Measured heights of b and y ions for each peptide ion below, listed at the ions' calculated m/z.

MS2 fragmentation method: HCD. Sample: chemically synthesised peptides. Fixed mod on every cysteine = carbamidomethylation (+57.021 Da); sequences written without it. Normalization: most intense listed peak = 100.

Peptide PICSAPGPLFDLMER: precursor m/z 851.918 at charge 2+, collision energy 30
mass=1492.692;height=11 = y13
mass=1332.662;height=11 = y12
mass=1245.630;height=9 = y11
mass=1174.593;height=100 = y10
mass=1077.540;height=7 = y9
mass=1020.518;height=6 = y8
mass=810.381;height=2 = y6
mass=746.850;height=1 = y13(2+)
mass=663.313;height=3 = y5
mass=626.297;height=1 = b6
mass=623.318;height=3 = y11(2+)
mass=587.800;height=8 = y10(2+)
mass=548.286;height=8 = y4
mass=529.244;height=12 = b5
mass=458.207;height=8 = b4
mass=435.202;height=1 = y3
mass=371.175;height=18 = b3
mass=211.144;height=10 = b2
mass=175.119;height=4 = y1

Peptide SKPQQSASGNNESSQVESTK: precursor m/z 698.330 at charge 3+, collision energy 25
mass=1366.608;height=2 = y13
mass=1315.587;height=2 = b13
mass=1279.576;height=2 = y12
mass=1228.555;height=3 = b12
mass=1222.555;height=2 = y11
mass=1108.512;height=9 = y10
mass=1099.513;height=5 = b11
mass=994.469;height=21 = y9
mass=985.470;height=17 = b10
mass=939.427;height=23 = y18(2+)
mass=879.898;height=2 = b17(2+)
mass=871.427;height=7 = b9
mass=865.426;height=100 = y8
mass=826.872;height=1 = y16(2+)
mass=815.377;height=5 = b16(2+)
mass=814.405;height=8 = b8
mass=778.394;height=40 = y7
mass=765.843;height=3 = b15(2+)
mass=762.842;height=3 = y15(2+)
mass=727.373;height=11 = b7
mass=719.326;height=1 = y14(2+)
mass=701.813;height=2 = b14(2+)
mass=691.362;height=13 = y6
mass=683.808;height=5 = y13(2+)
mass=658.297;height=7 = b13(2+)
mass=656.336;height=3 = b6
mass=640.292;height=2 = y12(2+)
mass=614.781;height=36 = b12(2+)
mass=611.781;height=1 = y11(2+)
mass=569.304;height=6 = b5
mass=563.304;height=21 = y5
mass=554.759;height=5 = y10(2+)
mass=550.260;height=18 = b11(2+)
mass=497.738;height=1 = y9(2+)
mass=493.239;height=4 = b10(2+)
mass=464.235;height=24 = y4
mass=441.246;height=2 = b4
mass=433.217;height=3 = y8(2+)
mass=389.701;height=2 = y7(2+)
mass=346.185;height=2 = y6(2+)
mass=335.193;height=20 = y3
mass=248.160;height=5 = y2
mass=216.134;height=29 = b2
mass=147.113;height=4 = y1

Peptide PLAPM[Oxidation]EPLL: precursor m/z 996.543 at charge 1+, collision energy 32
mass=865.449;height=8 = b8
mass=786.407;height=21 = y7
mass=715.370;height=100 = y6
mass=655.312;height=36 = b6
mass=471.281;height=17 = y4
mass=379.234;height=6 = b4
mass=342.239;height=40 = y3
mass=282.181;height=18 = b3
mass=245.186;height=6 = y2
mass=211.144;height=15 = b2

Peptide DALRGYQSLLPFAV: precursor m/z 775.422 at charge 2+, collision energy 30
mass=1361.721;height=2 = b12
mass=1117.600;height=100 = b10
mass=1004.516;height=23 = b9
mass=891.432;height=6 = b8
mass=804.400;height=4 = b7
mass=676.341;height=1 = b6
mass=607.830;height=5 = b11(2+)
mass=559.304;height=3 = b10(2+)
mass=546.329;height=6 = y5
mass=502.762;height=3 = b9(2+)
mass=456.257;height=2 = b4
mass=446.220;height=4 = b8(2+)
mass=433.245;height=49 = y4
mass=336.192;height=4 = y3
mass=189.123;height=6 = y2
mass=118.086;height=1 = y1

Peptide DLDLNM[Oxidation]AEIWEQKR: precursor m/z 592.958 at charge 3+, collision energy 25
mass=1059.558;height=1 = y8
mass=988.521;height=1 = y7
mass=859.478;height=2 = y6
mass=774.877;height=100 = y12(2+)
mass=746.394;height=4 = y5
mass=717.364;height=28 = y11(2+)
mass=660.822;height=36 = y10(2+)
mass=603.800;height=7 = y9(2+)
mass=560.315;height=2 = y4
mass=530.283;height=4 = y8(2+)
mass=457.229;height=1 = b4
mass=431.272;height=2 = y3
mass=430.243;height=1 = y6(2+)
mass=344.145;height=19 = b3
mass=229.118;height=23 = b2
mass=175.119;height=2 = y1

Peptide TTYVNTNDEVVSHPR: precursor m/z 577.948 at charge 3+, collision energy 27
mass=1267.603;height=9 = y11
mass=1153.560;height=7 = y10
mass=1052.512;height=12 = y9
mass=1038.438;height=1 = b9
mass=938.469;height=10 = y8
mass=909.395;height=2 = b8
mass=823.442;height=11 = y7
mass=815.895;height=9 = y14(2+)
mass=765.371;height=100 = y13(2+)
mass=694.399;height=16 = y6
mass=683.839;height=64 = y12(2+)
mass=634.305;height=84 = y11(2+)
mass=595.331;height=37 = y5
mass=577.283;height=23 = y10(2+)
mass=526.760;height=8 = y9(2+)
mass=496.263;height=30 = y4
mass=469.738;height=1 = y8(2+)
mass=465.234;height=5 = b4
mass=409.231;height=10 = y3
mass=366.166;height=11 = b3
mass=347.703;height=2 = y6(2+)
mass=298.169;height=4 = y5(2+)
mass=272.172;height=21 = y2
mass=248.635;height=1 = y4(2+)
mass=203.103;height=33 = b2

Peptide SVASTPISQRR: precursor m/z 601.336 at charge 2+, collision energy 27
mass=1027.553;height=49 = b10
mass=1015.564;height=28 = y9
mass=944.527;height=23 = y8
mass=857.495;height=15 = y7
mass=756.448;height=80 = y6
mass=557.820;height=8 = y10(2+)
mass=546.311;height=14 = y4
mass=508.286;height=100 = y9(2+)
mass=472.767;height=45 = y8(2+)
mass=446.225;height=8 = b5
mass=429.251;height=18 = y7(2+)
mass=378.727;height=63 = y6(2+)
mass=345.177;height=18 = b4
mass=258.145;height=54 = b3
mass=187.108;height=93 = b2
mass=175.119;height=65 = y1

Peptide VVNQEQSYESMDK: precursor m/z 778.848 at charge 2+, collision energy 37
mass=1358.553;height=19 = y11
mass=1244.510;height=7 = y10
mass=1116.451;height=47 = y9
mass=987.409;height=36 = y8
mass=859.350;height=79 = y7
mass=772.318;height=48 = y6
mass=609.255;height=48 = y5
mass=570.288;height=5 = b5
mass=480.212;height=100 = y4
mass=441.246;height=6 = b4
mass=393.180;height=30 = y3
mass=313.187;height=20 = b3
mass=262.140;height=53 = y2
mass=199.144;height=59 = b2
mass=147.113;height=23 = y1

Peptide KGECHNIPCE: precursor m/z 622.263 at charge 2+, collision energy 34
mass=839.383;height=41 = b7
mass=726.299;height=9 = b6
mass=612.256;height=5 = b5
mass=548.737;height=5 = b9(2+)
mass=518.228;height=2 = y4
mass=468.721;height=6 = b8(2+)
mass=420.195;height=8 = b7(2+)
mass=405.144;height=100 = y3
mass=363.653;height=10 = b6(2+)
mass=308.091;height=28 = y2
mass=148.060;height=2 = y1

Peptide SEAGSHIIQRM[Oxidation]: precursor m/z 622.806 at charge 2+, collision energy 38
mass=1028.531;height=10 = y9
mass=957.493;height=11 = y8
mass=923.458;height=5 = b9
mass=900.472;height=6 = y7
mass=813.440;height=16 = y6
mass=795.400;height=12 = b8
mass=682.315;height=21 = b7
mass=676.381;height=45 = y5
mass=569.231;height=35 = b6
mass=563.297;height=63 = y4
mass=540.283;height=12 = b10(2+)
mass=514.769;height=25 = y9(2+)
mass=479.250;height=10 = y8(2+)
mass=450.740;height=8 = y7(2+)
mass=450.213;height=23 = y3
mass=407.224;height=30 = y6(2+)
mass=398.203;height=2 = b8(2+)
mass=345.140;height=7 = b4
mass=322.154;height=14 = y2
mass=288.119;height=16 = b3
mass=217.082;height=100 = b2
mass=166.053;height=14 = y1

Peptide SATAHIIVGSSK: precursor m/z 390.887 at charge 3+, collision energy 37
mass=840.494;height=3 = y8
mass=703.435;height=32 = y7
mass=694.388;height=2 = b7
mass=590.351;height=62 = y6
mass=581.304;height=7 = b6
mass=542.311;height=1 = y11(2+)
mass=477.267;height=80 = y5
mass=468.220;height=20 = b5
mass=456.269;height=3 = y9(2+)
mass=420.751;height=28 = y8(2+)
mass=378.198;height=100 = y4
mass=331.161;height=6 = b4
mass=321.177;height=37 = y3
mass=260.124;height=3 = b3
mass=234.614;height=1 = b5(2+)
mass=234.145;height=71 = y2
mass=159.076;height=47 = b2
mass=147.113;height=53 = y1